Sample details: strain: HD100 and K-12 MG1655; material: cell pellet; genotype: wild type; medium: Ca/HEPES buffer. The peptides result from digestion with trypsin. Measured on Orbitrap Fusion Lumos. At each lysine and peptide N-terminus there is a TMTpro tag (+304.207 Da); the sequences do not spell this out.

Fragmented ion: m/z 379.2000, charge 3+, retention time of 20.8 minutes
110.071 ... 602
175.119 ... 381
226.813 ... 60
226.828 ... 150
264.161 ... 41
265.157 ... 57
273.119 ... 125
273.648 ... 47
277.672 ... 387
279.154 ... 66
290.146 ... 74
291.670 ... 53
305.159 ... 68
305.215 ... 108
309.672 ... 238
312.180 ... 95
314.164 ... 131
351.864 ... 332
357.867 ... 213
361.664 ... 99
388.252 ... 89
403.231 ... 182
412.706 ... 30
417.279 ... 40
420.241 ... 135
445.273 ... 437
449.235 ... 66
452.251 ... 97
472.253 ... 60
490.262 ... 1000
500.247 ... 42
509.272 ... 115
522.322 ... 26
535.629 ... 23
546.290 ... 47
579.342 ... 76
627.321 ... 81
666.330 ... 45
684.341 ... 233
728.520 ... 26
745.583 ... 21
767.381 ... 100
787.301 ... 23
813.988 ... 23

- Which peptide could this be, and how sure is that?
  M[+15.9949]GHSIDR (0.99)

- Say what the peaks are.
  490.262 -> y4, 110.071 -> imm H, 445.273 -> b2-CH4SO, 175.119 -> y1, 684.341 -> y6, 357.867 -> precursor-CH4SO^3, 403.231 -> y3, 314.164 -> y5^2, 273.119 -> y2-NH3, 509.272 -> b2, 305.215 -> cleaved tag, 452.251 -> b1, 627.321 -> y5, 290.146 -> y2, 305.159 -> y5-H2O^2, 472.253 -> y4-H2O, 666.330 -> y6-H2O

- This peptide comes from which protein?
  Large ribosomal subunit protein bL9 (rplI, Q6MRP1), residues 105 to 111.

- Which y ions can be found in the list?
  y1, y2, y3, y4, y5 and y6.

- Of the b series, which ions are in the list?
  b1 and b2.

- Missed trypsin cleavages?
  No missed cleavages.